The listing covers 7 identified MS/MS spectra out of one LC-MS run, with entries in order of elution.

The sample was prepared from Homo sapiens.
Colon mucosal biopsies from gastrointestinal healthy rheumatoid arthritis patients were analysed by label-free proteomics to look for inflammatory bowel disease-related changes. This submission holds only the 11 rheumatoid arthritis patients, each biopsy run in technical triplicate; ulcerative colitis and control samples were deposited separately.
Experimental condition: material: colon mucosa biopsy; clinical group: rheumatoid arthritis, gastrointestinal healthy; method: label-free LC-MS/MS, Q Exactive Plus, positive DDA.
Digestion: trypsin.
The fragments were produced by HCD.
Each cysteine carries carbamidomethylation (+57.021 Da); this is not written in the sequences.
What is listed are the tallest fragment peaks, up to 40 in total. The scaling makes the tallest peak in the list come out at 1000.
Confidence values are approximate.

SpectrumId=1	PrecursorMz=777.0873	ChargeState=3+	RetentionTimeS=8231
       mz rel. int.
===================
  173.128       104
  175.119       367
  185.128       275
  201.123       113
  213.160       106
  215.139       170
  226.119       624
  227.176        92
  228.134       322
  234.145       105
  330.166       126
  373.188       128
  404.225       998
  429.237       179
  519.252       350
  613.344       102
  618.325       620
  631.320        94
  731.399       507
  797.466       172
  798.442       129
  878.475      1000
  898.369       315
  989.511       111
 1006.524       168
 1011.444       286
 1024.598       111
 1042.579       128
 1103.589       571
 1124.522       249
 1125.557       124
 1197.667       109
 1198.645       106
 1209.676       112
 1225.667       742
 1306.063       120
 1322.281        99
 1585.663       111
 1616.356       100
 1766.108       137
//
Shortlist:
#1 WKRPTELLSNPQFIVDGATR isolated at M+1, fairly high
Peak identities: 175.119 -> y1+ +R | 404.225 -> y4+ +GAT | 519.252 -> y5+ +D | 618.325 -> y6+ +V | 731.399 -> y7+ +I | 878.475 -> y8+ +F | 1006.524 -> y9+ +Q | 1103.589 -> y10+ +P | 1024.598 -> b8+ | 1225.667 -> b10+ +SN | 613.344 -> b10++ | 989.511 -> y9-NH3+ | 173.128 -> LS-CO internal | 201.123 -> LS internal | 213.160 -> IV internal | 226.119 -> PQ internal | 227.176 -> LL internal | 373.188 -> PQF internal

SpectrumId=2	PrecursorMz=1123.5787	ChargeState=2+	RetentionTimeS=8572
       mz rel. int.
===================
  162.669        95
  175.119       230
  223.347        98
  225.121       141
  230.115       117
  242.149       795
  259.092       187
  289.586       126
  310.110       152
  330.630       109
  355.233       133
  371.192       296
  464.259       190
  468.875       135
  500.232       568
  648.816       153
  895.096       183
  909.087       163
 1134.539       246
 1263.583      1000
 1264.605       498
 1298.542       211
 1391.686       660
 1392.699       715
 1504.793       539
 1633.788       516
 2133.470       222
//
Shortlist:
#1 LQEEIQLKEEAENNLAAFR isolated at M+1, fairly high
Peak identities: 175.119 -> y1+ +R | 464.259 -> y4+ +AAF | 1134.539 -> y10+ | 1263.583 -> y11+ +E | 1391.686 -> y12+ +K | 1504.793 -> y13+ +L | 242.149 -> b2+ +LQ | 371.192 -> b3+ +E | 500.232 -> b4+ +E | 225.121 -> b2-NH3+ | 259.092 -> EE internal | 355.233 -> IQL internal | 1392.699 -> y12+ isotope

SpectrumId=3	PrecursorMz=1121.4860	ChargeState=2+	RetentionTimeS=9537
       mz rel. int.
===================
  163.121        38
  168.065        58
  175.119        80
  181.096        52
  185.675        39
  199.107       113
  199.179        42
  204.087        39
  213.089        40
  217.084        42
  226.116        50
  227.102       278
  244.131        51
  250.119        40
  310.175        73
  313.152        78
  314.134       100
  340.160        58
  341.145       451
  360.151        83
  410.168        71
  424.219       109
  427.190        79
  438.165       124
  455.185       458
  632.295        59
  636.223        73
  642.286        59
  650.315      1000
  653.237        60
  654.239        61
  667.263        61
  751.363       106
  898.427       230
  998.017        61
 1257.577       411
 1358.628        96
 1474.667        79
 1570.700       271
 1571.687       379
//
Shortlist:
#1 DTPENNPDTPFDFTPENYK isolated at M+1, fairly high
Peak identities: 310.175 -> y2+ +YK | 424.219 -> y3+ +N | 650.315 -> y5+ +PE | 751.363 -> y6+ +T | 898.427 -> y7+ +F | 1257.577 -> y10+ +PFD | 1358.628 -> y11+ +T | 1570.700 -> y13+ +PD | 217.084 -> b2+ +DT | 314.134 -> b3+ +P | 632.295 -> y5-H2O+ | 654.239 -> b6-NH3+ | 181.096 -> TP-H2O internal | 199.107 -> TP internal | 213.089 -> PD internal | 227.102 -> PE internal | 341.145 -> PEN internal | 410.168 -> FDF internal | 455.185 -> PENN internal | 667.263 -> PENNPD internal

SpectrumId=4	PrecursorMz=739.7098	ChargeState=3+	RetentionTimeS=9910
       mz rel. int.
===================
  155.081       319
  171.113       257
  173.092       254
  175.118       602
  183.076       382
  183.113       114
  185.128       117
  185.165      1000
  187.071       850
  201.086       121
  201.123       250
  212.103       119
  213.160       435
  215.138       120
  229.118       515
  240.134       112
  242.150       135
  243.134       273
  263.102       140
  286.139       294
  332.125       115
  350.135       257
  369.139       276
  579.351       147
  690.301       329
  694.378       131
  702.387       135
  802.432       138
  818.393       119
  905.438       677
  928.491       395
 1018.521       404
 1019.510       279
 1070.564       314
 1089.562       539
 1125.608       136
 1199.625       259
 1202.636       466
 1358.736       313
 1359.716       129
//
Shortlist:
#1 EAGEVELMGVLALSKEEQER, fairly high
Peak identities: 175.118 -> y1+ +R | 690.301 -> y5+ | 818.393 -> y6+ +K | 905.438 -> y7+ +S | 1018.521 -> y8+ +L | 1089.562 -> y9+ +A | 1202.636 -> y10+ +L | 1358.736 -> y12+ +GV | 201.086 -> b2+ +EA | 183.076 -> b2-H2O+ | 369.139 -> b4-H2O+ | 173.092 -> a2+ | 286.139 -> GEV internal

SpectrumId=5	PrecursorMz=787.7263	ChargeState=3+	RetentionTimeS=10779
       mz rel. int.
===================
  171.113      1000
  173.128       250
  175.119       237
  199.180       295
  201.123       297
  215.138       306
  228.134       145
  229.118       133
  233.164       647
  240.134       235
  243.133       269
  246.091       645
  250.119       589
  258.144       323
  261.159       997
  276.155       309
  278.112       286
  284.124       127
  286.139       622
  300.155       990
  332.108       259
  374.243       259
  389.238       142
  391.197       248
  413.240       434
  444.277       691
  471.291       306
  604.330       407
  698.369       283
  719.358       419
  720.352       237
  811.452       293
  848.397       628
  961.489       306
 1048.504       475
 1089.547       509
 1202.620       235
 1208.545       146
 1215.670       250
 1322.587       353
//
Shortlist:
#1 AVELLGDIVQNCSLEDSQIEK isolated at M+1, fairly high
Peak identities: 276.155 -> y2+ +EK | 389.238 -> y3+ +I | 604.330 -> y5+ +SQ | 719.358 -> y6+ +D | 848.397 -> y7+ +E | 961.489 -> y8+ +L | 1048.504 -> y9+ +S | 1208.545 -> y10+ +C | 1322.587 -> y11+ +N | 171.113 -> b2+ +AV | 300.155 -> b3+ +E | 413.240 -> b4+ +L | 698.369 -> b7+ +LGD | 811.452 -> b8+ +I | 258.144 -> y2-H2O+ | 173.128 -> SL-CO internal | 201.123 -> SL internal | 215.138 -> EL-CO internal | 228.134 -> VQ internal | 229.118 -> VE internal | 243.133 -> EL internal | 286.139 -> LGD internal | 332.108 -> EDS internal

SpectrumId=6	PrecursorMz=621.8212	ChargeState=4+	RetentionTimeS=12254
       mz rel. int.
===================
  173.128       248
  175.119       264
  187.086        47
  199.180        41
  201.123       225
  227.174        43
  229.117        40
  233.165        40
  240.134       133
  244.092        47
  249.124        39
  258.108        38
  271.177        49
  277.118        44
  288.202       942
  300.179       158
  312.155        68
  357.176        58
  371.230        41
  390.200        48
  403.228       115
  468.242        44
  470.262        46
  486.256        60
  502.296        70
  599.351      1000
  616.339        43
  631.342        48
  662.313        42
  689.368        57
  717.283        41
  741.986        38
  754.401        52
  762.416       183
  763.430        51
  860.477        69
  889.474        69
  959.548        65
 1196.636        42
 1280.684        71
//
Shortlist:
#1 EKLDQLKQEFEFWYPVDLR isolated at M+1, fairly high
Peak identities: 175.119 -> y1+ +R | 288.202 -> y2+ +L | 403.228 -> y3+ +D | 502.296 -> y4+ +V | 599.351 -> y5+ +P | 300.179 -> y5++ | 762.416 -> y6+ +Y | 371.230 -> b3+ +EKL | 486.256 -> b4+ +D | 271.177 -> y2-NH3+ | 240.134 -> b2-H2O+ | 468.242 -> b4-H2O+ | 201.123 -> LD-CO internal | 229.117 -> LD internal | 244.092 -> DQ internal | 249.124 -> EF-CO internal | 258.108 -> QE internal | 277.118 -> EF internal | 312.155 -> PVD internal | 357.176 -> LDQ internal | 470.262 -> LDQL internal

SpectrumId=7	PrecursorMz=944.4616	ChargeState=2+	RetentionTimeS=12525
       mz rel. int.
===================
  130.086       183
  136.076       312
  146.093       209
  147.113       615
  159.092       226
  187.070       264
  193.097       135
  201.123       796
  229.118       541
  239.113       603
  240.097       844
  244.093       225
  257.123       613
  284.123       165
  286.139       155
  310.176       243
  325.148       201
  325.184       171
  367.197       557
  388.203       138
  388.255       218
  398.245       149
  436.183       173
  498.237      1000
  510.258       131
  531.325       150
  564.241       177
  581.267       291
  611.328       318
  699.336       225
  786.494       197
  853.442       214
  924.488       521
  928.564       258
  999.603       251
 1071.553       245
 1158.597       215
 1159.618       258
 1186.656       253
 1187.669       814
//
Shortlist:
#1 QQLNNMSFAEIIMGYK isolated at M+1, fairly high
Peak identities: 147.113 -> y1+ +K | 310.176 -> y2+ +Y | 367.197 -> y3+ +G | 498.237 -> y4+ +M | 611.328 -> y5+ +I | 853.442 -> y7+ +EI | 924.488 -> y8+ +A | 1071.553 -> y9+ +F | 1158.597 -> y10+ +S | 257.123 -> b2+ +QQ | 130.086 -> y1-NH3+ | 239.113 -> b2-H2O+ | 240.097 -> b2-NH3+ | 581.267 -> b5-NH3+ | 136.076 -> immonium Y